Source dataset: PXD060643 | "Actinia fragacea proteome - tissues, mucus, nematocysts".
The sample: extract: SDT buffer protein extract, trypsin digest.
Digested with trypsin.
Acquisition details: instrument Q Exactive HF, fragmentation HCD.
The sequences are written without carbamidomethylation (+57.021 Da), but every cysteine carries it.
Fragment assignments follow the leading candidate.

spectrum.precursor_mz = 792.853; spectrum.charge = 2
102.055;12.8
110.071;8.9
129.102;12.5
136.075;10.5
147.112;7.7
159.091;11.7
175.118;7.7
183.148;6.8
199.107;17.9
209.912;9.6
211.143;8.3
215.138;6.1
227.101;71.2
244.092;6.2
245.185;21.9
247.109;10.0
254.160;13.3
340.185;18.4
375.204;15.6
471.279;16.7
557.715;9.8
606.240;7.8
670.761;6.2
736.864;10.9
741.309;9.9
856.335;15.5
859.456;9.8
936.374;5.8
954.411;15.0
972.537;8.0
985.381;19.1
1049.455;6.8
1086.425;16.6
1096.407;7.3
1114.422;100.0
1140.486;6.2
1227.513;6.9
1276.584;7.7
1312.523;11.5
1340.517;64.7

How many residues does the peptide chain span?
A total of 14 residues.

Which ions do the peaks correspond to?
245.185	y2
471.279	y4
254.160	b2
741.309	b7
856.335	b8
985.381	b9
1114.422	b10
557.715	b10^2
606.240	b11^2
1340.517	b12
670.761	b12^2
1096.407	b10-H2O
1086.425	a10
1312.523	a12
199.107	internal EP-CO
227.101	internal EP
340.185	internal PEI
102.055	imm E

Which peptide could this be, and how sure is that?
RPGEEGDDEEPEII
Confidence: firm

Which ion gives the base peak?
What appears at m/z 1114.422 is b10, namely the first 10 residues (RPGEEGDDEE), charge 1+.

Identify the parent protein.
Ankyrin-3-like (LOC116290152, A0A6P8H994, Actinia tenebrosa), residues 801 to 814; number of other genes with the same peptide: 1.

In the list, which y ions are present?
y2 and y4.

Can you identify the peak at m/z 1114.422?
What appears at m/z 1114.422 is b10, namely the first 10 residues (RPGEEGDDEE), charge 1+.